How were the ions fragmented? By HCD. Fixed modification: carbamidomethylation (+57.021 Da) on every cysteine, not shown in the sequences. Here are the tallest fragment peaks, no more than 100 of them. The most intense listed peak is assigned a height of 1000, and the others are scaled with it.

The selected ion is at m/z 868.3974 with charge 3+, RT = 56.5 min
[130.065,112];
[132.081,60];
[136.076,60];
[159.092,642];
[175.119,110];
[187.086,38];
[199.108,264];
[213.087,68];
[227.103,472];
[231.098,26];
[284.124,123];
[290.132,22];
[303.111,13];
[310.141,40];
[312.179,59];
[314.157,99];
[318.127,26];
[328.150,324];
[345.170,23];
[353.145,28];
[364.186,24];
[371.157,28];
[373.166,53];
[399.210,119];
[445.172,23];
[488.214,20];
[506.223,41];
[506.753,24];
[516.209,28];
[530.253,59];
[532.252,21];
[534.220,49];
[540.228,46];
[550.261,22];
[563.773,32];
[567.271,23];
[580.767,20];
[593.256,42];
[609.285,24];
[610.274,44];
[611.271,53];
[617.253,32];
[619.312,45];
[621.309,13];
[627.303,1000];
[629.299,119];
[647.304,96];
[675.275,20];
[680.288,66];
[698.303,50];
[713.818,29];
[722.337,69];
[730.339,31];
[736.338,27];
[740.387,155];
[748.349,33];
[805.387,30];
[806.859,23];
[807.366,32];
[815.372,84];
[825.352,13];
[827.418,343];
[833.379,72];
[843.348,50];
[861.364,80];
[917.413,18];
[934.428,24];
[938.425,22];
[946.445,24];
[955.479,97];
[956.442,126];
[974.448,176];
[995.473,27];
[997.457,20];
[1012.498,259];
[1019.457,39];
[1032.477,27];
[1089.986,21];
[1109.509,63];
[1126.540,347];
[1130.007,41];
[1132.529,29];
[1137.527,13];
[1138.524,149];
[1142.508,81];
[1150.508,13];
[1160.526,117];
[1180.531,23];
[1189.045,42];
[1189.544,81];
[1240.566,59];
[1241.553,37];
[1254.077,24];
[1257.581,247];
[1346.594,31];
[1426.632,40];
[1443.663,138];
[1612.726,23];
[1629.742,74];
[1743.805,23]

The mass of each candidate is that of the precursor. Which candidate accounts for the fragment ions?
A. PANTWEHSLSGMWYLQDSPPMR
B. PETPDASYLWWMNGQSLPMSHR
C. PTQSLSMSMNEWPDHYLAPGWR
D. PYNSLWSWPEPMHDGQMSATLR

The answer is B. Ion matches (b and y): 2 for A, 32 for B, 2 for C and 1 for D.

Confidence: very strong
Assignments:
136.076 → imm(Y)
159.092 → imm(W)
175.119 → y1
199.108 → a2
213.087 → PD internal
227.103 → b2
231.098 → ET internal
284.124 → PDA internal
290.132 → WM-CO internal
303.111 → MNG internal
310.141 → b3-H2O
312.179 → y2
314.157 → y5++
318.127 → WM internal
328.150 → b3
345.170 → WW-CO internal
364.186 → SYL internal
371.157 → PDAS internal
373.166 → WW internal
399.210 → y3
506.753 → y9++
530.253 → y4
534.220 → PDASY internal
540.228 → b5
563.773 → y10++
593.256 → b6-H2O
609.285 → y5-H2O
610.274 → y5-NH3
611.271 → b6
627.303 → y5
629.299 → y11++
647.304 → PDASYL internal
680.288 → b7-H2O
698.303 → b7
713.818 → y12-NH3++
722.337 → y12++
740.387 → y6
806.859 → y13-NH3++
807.366 → y13-NH3++ 13C
815.372 → y13++
827.418 → y7
843.348 → b8-H2O
861.364 → b8
955.479 → y8
956.442 → b9-H2O
974.448 → b9
995.473 → y9-NH3
1012.498 → y9
1032.477 → y17++
1089.986 → y18++
1109.509 → y10-NH3
1126.540 → y10
1130.007 → y19-NH3++
1132.529 → a10
1138.524 → y19++
1142.508 → b10-H2O
1160.526 → b10
1180.531 → y20-NH3++
1189.045 → y20++
1189.544 → y20++ 13C
1240.566 → y11-NH3
1257.581 → y11
1346.594 → b11
1426.632 → y12-NH3
1443.663 → y12
1612.726 → y13-NH3
1629.742 → y13